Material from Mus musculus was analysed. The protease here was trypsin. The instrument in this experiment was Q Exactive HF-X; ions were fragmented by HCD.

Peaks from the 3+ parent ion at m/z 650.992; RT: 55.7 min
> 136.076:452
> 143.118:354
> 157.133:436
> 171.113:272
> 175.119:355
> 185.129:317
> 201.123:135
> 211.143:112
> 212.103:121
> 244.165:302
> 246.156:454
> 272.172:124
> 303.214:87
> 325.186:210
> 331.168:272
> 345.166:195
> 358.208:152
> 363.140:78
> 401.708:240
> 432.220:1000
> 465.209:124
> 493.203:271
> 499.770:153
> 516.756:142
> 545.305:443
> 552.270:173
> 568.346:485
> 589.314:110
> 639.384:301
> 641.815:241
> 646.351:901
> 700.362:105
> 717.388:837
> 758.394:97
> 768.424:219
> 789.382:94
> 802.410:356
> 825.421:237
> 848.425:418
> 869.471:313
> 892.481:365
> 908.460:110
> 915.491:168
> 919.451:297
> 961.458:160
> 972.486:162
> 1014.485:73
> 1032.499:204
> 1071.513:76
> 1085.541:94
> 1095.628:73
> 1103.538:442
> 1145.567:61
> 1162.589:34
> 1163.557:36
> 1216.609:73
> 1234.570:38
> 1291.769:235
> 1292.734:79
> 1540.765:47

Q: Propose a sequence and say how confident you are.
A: ALMESKETAAAMATLGEAR [near certain]

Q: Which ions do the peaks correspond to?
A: y4 (432.220) | y6 (646.351) | y7 (717.388) | y2 (246.156) | y5 (545.305) | b11 (1103.538) | a2 (157.133) | y8 (848.425) | y1 (175.119) | LG-CO internal (143.118) | b2 (185.129) | LG internal (171.113) | b10 (1032.499) | b11²⁺ (552.270) | y10-H2O (972.486) | b9 (961.458) | b10²⁺ (516.756) | y7-NH3 (700.362) | b7 (789.382) | b11-H2O (1085.541) | b10-H2O (1014.485) | y12-NH3 (1145.567) | b12 (1234.570) | y12 (1162.589)